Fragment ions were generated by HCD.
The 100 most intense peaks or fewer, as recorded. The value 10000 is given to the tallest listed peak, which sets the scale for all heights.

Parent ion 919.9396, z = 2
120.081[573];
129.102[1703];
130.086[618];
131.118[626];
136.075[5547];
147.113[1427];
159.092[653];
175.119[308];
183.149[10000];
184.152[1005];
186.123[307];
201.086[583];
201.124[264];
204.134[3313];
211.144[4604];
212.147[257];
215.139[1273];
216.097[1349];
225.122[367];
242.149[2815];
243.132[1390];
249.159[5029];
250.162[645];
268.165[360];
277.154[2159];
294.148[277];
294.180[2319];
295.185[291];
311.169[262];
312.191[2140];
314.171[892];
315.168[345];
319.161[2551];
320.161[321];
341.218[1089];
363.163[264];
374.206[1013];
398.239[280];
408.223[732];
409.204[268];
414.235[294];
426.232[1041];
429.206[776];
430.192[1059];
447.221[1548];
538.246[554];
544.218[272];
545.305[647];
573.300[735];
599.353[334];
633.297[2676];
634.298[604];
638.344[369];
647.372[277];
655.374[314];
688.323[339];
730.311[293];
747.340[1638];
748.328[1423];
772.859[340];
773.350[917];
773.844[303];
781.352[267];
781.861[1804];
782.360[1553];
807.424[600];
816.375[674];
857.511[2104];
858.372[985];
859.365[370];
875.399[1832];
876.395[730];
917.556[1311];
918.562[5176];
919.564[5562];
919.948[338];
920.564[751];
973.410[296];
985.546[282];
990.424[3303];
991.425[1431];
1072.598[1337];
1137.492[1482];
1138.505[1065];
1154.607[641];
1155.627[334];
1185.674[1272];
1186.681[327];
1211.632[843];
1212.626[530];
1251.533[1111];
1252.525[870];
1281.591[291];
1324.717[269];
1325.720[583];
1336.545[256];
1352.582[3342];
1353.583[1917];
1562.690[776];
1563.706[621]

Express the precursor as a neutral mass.
(m/z − 1.00728) × 2 = 1837.865 Da.

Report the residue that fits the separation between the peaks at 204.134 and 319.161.
Spacing 115.027 -> aspartate (D), residue mass 115.027.

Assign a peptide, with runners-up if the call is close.
YLPITNFN[Deamidated]QNWQDGK, probability 98%

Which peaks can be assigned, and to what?
120.081 -> imm F, 129.102 -> y1-H2O, 130.086 -> y1-NH3, 136.075 -> imm Y, 147.113 -> y1, 159.092 -> imm W, 183.149 -> int LP-CO, 184.152 -> int LP-CO isotope, 186.123 -> y2-H2O, 204.134 -> y2, 211.144 -> int LP, 212.147 -> int LP isotope, 215.139 -> int IT, 216.097 -> int TN, 249.159 -> a2, 250.162 -> a2 isotope, 277.154 -> b2, 294.180 -> int PIT-H2O, 295.185 -> int PIT-H2O isotope, 312.191 -> int PIT, 319.161 -> y3, 320.161 -> y3 isotope, 363.163 -> int TNF, 374.206 -> b3, 426.232 -> int PITN, 429.206 -> y4-H2O, 430.192 -> y4-NH3, 447.221 -> y4, 573.300 -> int PITNF, 633.297 -> y5, 634.298 -> y5 isotope, 688.323 -> int PITNFN[Deamidated], 730.311 -> y6-NH3, 747.340 -> y6, 772.859 -> y13-H2O++, 773.350 -> y13-NH3++, 781.861 -> y13++, 782.360 -> y13++ isotope, 858.372 -> y7-NH3, 875.399 -> y7, 876.395 -> y7 isotope, 990.424 -> y8, 991.425 -> y8 isotope, 1137.492 -> y9, 1138.505 -> y9 isotope, 1251.533 -> y10, 1252.525 -> y10 isotope, 1352.582 -> y11, 1353.583 -> y11 isotope

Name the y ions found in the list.
y1, y2, y3, y4, y5, y6, y7, y8, y9, y10, y11 and y13.

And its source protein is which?
Filamin-B (FLNB, O75369), residues 155 to 169.

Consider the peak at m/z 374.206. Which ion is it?
Ion b3 is the peak at m/z 374.206: the first 3 residues (YLP), charge 1+.

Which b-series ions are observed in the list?
b2 and b3.